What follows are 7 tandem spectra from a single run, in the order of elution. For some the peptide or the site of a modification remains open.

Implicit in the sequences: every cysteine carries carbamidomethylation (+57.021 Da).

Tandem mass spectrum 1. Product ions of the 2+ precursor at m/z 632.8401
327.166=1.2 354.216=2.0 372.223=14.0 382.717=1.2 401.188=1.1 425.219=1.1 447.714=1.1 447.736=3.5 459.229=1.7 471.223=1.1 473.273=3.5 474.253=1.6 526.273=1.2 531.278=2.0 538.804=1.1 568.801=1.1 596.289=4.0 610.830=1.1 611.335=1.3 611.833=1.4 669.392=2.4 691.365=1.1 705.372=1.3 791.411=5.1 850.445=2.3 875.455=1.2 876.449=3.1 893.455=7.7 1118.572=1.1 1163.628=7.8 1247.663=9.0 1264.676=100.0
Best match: TSGGRHPVTPAGK
ID confidence: 99%
Mods: none
Formula: C53H89N19O17
Share of listed intensity explained: 79%
From protein: Large ribosomal subunit protein uL2 (rplB, B8H4D7)
Annotated peaks: 327.166 (int(TPAG)); 354.216 (y4-H2O); 372.223 (y4); 459.229 (b5); 473.273 (y5); 531.278 (b11^2+); 538.804 (y11^2+); 596.289 (b6); 669.392 (y7); 875.455 (b9-H2O); 893.455 (b9); 1118.572 (b12); 1163.628 (y12); 1264.676 (precursor)

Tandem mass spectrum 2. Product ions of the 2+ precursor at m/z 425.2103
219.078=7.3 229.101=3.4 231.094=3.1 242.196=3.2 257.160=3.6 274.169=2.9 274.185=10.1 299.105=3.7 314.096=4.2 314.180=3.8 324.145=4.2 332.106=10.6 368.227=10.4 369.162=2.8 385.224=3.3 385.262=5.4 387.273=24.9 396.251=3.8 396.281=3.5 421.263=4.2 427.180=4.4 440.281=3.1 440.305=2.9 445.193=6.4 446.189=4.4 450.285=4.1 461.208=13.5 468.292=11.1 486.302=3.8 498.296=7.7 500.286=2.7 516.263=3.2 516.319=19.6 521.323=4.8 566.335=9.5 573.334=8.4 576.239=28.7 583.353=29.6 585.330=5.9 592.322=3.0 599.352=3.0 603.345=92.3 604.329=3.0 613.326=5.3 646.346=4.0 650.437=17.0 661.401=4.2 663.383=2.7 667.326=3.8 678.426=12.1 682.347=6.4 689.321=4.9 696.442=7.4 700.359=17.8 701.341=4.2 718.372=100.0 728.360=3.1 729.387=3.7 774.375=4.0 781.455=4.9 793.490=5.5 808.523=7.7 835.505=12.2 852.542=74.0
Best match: MDSELVR
ID confidence: 99%
Mods: none
Formula: C34H60N10O13S
Share of listed intensity explained: 49%
From protein: TonB-dependent receptor (CCNA_00028, A0A0H3C5S7)
Annotated peaks: 219.078 (a2); 257.160 (y2-NH3); 274.185 (y2); 314.096 (int(DSE-H2O)); 332.106 (int(DSE)); 387.273 (y3); 445.193 (int(DSEL)); 498.296 (y4-H2O); 516.319 (y4); 576.239 (b5); 585.330 (y5-H2O); 603.345 (y5); 700.359 (y6-H2O); 701.341 (y6-NH3); 718.372 (y6)

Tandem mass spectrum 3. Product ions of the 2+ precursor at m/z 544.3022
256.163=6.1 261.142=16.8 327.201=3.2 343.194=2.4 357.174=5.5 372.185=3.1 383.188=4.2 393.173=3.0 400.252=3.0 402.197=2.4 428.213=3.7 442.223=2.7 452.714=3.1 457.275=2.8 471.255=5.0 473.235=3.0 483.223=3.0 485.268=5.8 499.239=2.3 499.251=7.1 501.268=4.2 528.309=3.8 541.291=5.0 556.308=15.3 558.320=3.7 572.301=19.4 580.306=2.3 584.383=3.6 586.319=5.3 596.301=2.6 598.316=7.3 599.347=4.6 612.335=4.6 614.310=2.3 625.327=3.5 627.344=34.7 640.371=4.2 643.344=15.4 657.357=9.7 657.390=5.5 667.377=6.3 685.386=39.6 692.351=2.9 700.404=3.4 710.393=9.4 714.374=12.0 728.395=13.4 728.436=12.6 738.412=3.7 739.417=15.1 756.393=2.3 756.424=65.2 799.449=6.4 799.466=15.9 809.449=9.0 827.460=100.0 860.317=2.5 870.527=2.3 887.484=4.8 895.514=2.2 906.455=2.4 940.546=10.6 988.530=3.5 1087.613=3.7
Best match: VTKGDALAALE
ID confidence: 99%
Mods: none
Formula: C47H82N12O17
Share of listed intensity explained: 55%
From protein: Dihydrolipoyllysine-residue succinyltransferase component of 2-oxoglutarate dehydrogenase complex (sucB, A0A0H3C529)
Annotated peaks: 256.163 (int(ALA)); 261.142 (y2); 327.201 (int(ALAA)); 343.194 (b7^2+); 357.174 (int(GDAL)); 372.185 (int(KGDA)); 402.197 (int(TKGD)); 501.268 (b5); 572.301 (b6); 657.390 (a7); 667.377 (b7-H2O); 685.386 (b7); 738.412 (b8-H2O); 756.424 (b8); 799.466 (a9); 809.449 (b9-H2O); 827.460 (b9); 887.484 (y9); 940.546 (b10); 988.530 (y10)

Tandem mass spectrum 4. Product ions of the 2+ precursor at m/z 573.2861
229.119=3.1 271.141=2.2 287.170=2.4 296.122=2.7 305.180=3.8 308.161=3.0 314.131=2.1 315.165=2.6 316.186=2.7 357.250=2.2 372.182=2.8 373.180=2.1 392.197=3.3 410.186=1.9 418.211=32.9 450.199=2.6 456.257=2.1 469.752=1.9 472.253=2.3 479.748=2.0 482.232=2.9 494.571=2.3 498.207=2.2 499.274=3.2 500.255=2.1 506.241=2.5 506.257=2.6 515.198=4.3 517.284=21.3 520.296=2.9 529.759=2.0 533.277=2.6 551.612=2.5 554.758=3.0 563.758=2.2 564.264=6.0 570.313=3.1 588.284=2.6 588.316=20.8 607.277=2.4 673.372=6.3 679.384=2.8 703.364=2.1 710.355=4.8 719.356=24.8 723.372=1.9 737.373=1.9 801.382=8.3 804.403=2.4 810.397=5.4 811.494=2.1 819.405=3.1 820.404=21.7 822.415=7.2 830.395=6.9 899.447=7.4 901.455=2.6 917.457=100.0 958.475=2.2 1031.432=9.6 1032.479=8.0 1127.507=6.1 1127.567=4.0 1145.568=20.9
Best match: no confident match

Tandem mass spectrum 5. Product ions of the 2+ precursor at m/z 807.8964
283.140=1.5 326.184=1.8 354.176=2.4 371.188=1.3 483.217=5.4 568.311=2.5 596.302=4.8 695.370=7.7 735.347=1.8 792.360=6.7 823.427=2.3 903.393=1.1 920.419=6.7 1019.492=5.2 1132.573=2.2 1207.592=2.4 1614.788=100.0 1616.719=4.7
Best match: PGAGAELVQGMTEAGAR
ID confidence: 90%
Mods: none
Formula: C66H111N21O24S
Share of listed intensity explained: 95%
From protein: Multidrug/protein/lipid ABC transporter family, ATP-binding and permease protein (CCNA_03383, A0A0H3CD50)
Annotated peaks: 283.140 (b4); 326.184 (a5); 354.176 (b5); 483.217 (b6); 568.311 (a7); 596.302 (b7); 695.370 (b8); 735.347 (y7); 792.360 (y8); 823.427 (b9); 903.393 (y9-NH3); 920.419 (y9); 1019.492 (y10); 1132.573 (y11); 1614.788 (precursor)

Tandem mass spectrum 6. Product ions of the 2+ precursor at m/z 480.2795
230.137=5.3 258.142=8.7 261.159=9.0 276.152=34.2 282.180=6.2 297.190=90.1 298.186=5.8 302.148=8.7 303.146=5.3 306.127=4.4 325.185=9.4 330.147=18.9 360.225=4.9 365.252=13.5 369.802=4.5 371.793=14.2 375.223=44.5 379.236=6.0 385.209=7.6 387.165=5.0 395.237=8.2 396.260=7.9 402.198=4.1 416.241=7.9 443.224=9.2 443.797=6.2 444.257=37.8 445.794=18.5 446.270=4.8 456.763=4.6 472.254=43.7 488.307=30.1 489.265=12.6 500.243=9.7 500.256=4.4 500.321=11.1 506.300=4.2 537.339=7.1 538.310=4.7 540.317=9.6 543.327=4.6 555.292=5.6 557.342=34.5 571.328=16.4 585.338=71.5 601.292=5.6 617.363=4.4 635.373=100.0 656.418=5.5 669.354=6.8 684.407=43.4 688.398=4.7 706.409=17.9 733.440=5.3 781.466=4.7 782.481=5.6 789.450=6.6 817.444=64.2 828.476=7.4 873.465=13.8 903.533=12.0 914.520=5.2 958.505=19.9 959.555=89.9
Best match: GIT(-18.01)AFIVEK
ID confidence: 45%
Next best: GIT(-18.01)AFLVEK (confidence 45%)
The I/L forms fit the peaks equally well.
Annotated peaks (best match): 258.142 (y2-H2O); 276.152 (y2); 297.190 (a4); 302.148 (int(T(-18.01)AF)); 325.185 (b4); 360.225 (int(FIV)); 375.223 (y3); 444.257 (a5); 472.254 (b5); 488.307 (y4); 557.342 (a6); 585.338 (b6); 617.363 (y5-H2O); 635.373 (y5); 684.407 (b7); 688.398 (y6-H2O); 706.409 (y6); 789.450 (y7); 959.555 (precursor)

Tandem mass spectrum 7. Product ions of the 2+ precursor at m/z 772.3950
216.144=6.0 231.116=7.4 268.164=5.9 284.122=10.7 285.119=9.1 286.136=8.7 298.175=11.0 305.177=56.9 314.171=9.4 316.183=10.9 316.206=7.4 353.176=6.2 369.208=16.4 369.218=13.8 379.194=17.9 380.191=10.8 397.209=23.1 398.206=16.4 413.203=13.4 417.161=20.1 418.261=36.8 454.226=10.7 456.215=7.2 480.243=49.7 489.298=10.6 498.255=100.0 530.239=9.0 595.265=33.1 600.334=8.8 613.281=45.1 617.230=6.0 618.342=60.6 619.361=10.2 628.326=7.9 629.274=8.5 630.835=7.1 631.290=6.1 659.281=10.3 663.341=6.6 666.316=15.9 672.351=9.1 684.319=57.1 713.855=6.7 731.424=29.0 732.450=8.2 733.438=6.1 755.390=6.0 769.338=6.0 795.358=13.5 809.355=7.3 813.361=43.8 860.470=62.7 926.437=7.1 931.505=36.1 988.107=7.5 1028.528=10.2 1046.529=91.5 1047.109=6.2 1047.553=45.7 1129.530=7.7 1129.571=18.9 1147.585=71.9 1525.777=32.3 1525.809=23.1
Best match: (-18.01)-EATLTDAEIEALSAK
ID confidence: 70%
Annotated peaks: 284.122 (b3); 298.175 (int(TLT-H2O)); 305.177 (y3); 314.171 (int(AEI)); 316.183 (int(TLT)); 379.194 (b4-H2O); 397.209 (b4); 417.161 (int(TDAE)); 418.261 (y4); 480.243 (b5-H2O); 489.298 (y5); 498.255 (b5); 595.265 (b6-H2O); 600.334 (y6-H2O); 613.281 (b6); 618.342 (y6); 630.835 (y12^2+); 666.316 (b7-H2O); 672.351 (y13-H2O^2+); 684.319 (b7); 731.424 (y7); 795.358 (b8-H2O); 813.361 (b8); 860.470 (y8); 926.437 (b9); 931.505 (y9); 1028.528 (y10-H2O); 1046.529 (y10); 1129.571 (y11-H2O); 1147.585 (y11)

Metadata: Species: Caulobacter vibrioides NA1000. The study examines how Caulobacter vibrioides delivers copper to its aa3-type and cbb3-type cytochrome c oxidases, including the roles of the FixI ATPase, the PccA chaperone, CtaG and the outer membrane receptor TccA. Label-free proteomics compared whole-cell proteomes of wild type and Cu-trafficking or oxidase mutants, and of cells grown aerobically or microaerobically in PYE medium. Recorded for this sample: strain: NA1000; material: whole cells. The peptides come from proteins digested with trypsin. The peptides were measured on timsTOF Pro.